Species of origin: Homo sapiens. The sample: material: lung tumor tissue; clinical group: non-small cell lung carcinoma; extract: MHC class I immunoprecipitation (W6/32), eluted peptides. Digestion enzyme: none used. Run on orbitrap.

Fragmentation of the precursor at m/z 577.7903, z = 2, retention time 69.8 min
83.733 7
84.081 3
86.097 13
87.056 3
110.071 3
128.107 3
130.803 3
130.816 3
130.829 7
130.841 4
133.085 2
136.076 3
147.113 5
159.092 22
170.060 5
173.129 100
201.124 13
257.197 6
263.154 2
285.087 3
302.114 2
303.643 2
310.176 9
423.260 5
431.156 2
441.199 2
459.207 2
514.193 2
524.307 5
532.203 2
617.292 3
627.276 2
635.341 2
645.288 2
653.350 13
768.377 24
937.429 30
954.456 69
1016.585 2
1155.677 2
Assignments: 173.129 is a2 | 954.456 is y7 | 937.429 is y7-NH3 | 768.377 is y6 | 159.092 is imm(W) | 86.097 is imm(L/I) | 653.350 is y5 | 201.124 is b2 | 310.176 is y2 | 524.307 is y4 | 147.113 is y1 | 423.260 is y3 | 136.076 is imm(Y) | 84.081 is imm(K-NH3) | 302.114 is int WD | 532.203 is int WDET | 459.207 is int DETL | 635.341 is y5-H2O | 431.156 is int WDE
ID: SIWDETLYK [confident, 99%]
Chemical formula: C54H79N11O17; Theoretical neutral mass: 1153.5655 Da; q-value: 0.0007; Measured neutral mass: 1153.566 Da